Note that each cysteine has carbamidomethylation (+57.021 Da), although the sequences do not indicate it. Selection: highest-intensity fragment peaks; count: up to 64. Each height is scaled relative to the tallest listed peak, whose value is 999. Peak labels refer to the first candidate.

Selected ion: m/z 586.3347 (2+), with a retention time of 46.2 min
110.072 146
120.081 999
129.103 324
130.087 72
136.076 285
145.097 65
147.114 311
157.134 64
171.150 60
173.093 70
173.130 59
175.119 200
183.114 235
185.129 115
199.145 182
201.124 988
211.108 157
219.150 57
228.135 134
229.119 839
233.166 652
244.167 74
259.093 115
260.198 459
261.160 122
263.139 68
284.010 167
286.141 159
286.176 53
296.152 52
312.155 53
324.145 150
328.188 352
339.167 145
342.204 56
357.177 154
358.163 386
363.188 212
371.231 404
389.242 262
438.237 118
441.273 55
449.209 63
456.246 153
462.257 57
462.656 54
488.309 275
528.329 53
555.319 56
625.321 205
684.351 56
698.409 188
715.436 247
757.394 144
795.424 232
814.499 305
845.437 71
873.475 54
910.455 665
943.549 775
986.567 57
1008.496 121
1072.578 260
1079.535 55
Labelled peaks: [(129.103, "y1-H2O"), (130.087, "y1-NH3"), (147.114, "y1"), (171.150, "internal-VV-CO"), (199.145, "internal-VV"), (201.124, "a2"), (211.108, "b2-H2O"), (228.135, "internal-VQ"), (229.119, "b2"), (259.093, "internal-EE"), (260.198, "y2"), (328.188, "internal-VVE"), (339.167, "internal-EVQ-H2O"), (342.204, "internal-VEL"), (357.177, "internal-EVQ"), (358.163, "b3"), (371.231, "y3-H2O"), (389.242, "y3"), (441.273, "internal-VVEL"), (456.246, "internal-EVQV"), (488.309, "y4"), (684.351, "b6"), (698.409, "y6-NH3"), (715.436, "y6"), (814.499, "y7"), (943.549, "y8"), (1072.578, "y9")]
Assignment: VEEVQVVELK
Posterior probability: 99%
Modifications: none; Theoretical neutral mass: 1170.6496 Da; Intensity explained: 56%; Backbone bonds with an ion: 8 of 9; Protein match: (E3-independent) E2 ubiquitin-conjugating enzyme (UBE2O, Q9C0C9); Protein positions: 296-305; Precursor neutral mass: 1170.655 Da; Order not shown by the fragments: Q5-V6

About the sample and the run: Sample species: Homo sapiens. Fragmentation: HCD.